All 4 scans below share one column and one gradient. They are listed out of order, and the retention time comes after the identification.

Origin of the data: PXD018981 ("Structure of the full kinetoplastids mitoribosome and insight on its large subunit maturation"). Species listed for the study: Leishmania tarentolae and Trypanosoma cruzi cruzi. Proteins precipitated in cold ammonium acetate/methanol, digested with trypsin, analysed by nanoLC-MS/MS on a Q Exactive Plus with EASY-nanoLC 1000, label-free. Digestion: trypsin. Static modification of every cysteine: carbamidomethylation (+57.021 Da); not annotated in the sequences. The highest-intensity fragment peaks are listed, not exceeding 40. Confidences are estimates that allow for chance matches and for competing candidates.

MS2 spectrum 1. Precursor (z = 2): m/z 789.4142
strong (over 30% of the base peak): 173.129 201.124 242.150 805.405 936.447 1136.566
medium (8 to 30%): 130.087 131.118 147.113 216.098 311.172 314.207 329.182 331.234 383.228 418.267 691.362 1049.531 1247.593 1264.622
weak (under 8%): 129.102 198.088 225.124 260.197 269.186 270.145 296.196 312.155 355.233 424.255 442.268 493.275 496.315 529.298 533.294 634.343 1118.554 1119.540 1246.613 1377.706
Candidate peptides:
#1 SLLQSLMNGTDSAIK [confident, 99%]
Peak annotations: y1 147.113, y2 260.197, y3 331.234, y4 418.267, y5 533.294, y6 634.343, y7 691.362, y8 805.405, y9 936.447, y10 1049.531, y11 1136.566, y12 1264.622, y13 1377.706, b2 201.124, b3 314.207, b4 442.268, b5 529.298, b12 1247.593, y1-H2O 129.102, y1-NH3 130.087, y11-H2O 1118.554, y11-NH3 1119.540, y12-H2O 1246.613, b3-H2O 296.196, b4-H2O 424.255, a2 173.129, int. QS-H2O 198.088, int. QS 216.098, int. LQ 242.150, int. LQS-H2O 311.172, int. LQS 329.182, int. LLQ 355.233
Elution time: 133.2 minutes

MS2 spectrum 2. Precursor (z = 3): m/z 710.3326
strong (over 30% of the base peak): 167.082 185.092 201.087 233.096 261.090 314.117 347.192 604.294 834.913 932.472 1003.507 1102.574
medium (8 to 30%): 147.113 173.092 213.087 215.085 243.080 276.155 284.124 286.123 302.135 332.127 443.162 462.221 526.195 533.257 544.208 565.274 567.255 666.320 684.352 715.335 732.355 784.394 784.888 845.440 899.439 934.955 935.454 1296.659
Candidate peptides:
#1 EMAETAEAGHVASLQAADAEK [confident, 99%]
Peak annotations: y1 147.113, y2 276.155, y3 347.192, y4 462.221, y5 533.257, y6 604.294, y7 732.355, y8 845.440, y9 932.472, y10 1003.507, y11 1102.574, y13 1296.659, y14++ 684.352, y16++ 784.394, y17++ 834.913, y18++ 899.439, y19++ 934.955, b2 261.090, b3 332.127, y7-NH3 715.335, b2-H2O 243.080, b3-H2O 314.117, b4-H2O 443.162, b5-H2O 544.208, a2 233.096, int. TA 173.092, int. AE 201.087, int. AET-H2O 284.124, int. AET 302.135, y19++ 13C 935.454
Elution time: 77.1 minutes

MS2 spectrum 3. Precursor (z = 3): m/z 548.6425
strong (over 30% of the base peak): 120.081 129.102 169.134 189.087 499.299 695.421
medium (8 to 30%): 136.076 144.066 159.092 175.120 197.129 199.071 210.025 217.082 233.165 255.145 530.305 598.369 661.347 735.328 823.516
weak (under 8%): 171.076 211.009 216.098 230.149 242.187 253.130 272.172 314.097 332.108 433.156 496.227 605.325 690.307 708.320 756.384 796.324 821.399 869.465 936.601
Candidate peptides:
#1 DTDTKFLKPVNIPR [confident, 99%]
Peak annotations: y1 175.120, y2 272.172, y4 499.299, y5 598.369, y6 695.421, y7 823.516, y8 936.601, b2 217.082, b3 332.108, b4 433.156, b6 708.320, b7 821.399, y2-NH3 255.145, b2-H2O 199.071, b3-H2O 314.097, b6-H2O 690.307, a2 189.087, int. PV-CO 169.134, int. PV 197.129, int. TK 230.149, int. LK 242.187, Imm-F 120.081
Probable co-eluting peptide: FISRHDLIMQQVR, charge 3, m/z 548.30; its peaks: y4 530.305, y5 661.347, b6 756.384, b7 869.465
Elution time: 83.5 minutes

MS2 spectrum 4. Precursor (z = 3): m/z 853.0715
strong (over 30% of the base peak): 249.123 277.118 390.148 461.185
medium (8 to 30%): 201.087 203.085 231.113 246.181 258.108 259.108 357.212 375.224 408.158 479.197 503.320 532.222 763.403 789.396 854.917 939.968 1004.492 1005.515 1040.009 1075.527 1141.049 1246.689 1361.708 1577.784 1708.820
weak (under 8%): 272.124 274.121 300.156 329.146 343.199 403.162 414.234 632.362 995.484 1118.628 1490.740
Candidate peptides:
#1 EFMAAEGIMSEDQLNKMEKEVK [confident, 99%]
Peak annotations: y2 246.181, y3 375.224, y4 503.320, y5 632.362, y6 763.403, y9 1118.628, y10 1246.689, y11 1361.708, y12 1490.740, y13 1577.784, y13++ 789.396, y14 1708.820, y14++ 854.917, y16++ 939.968, y17++ 1004.492, y18++ 1040.009, y19++ 1075.527, y20++ 1141.049, b2 277.118, b3 408.158, b4 479.197, y3-H2O 357.212, y17-H2O++ 995.484, b2-H2O 259.108, b3-H2O 390.148, b4-H2O 461.185, b5-H2O 532.222, a2 249.123, int. AE 201.087, int. MA 203.085, int. AEG 258.108, int. AAE 272.124, int. MAA 274.121, int. EGI 300.156, int. AAEG 329.146, int. MAAE 403.162
Elution time: 122.7 minutes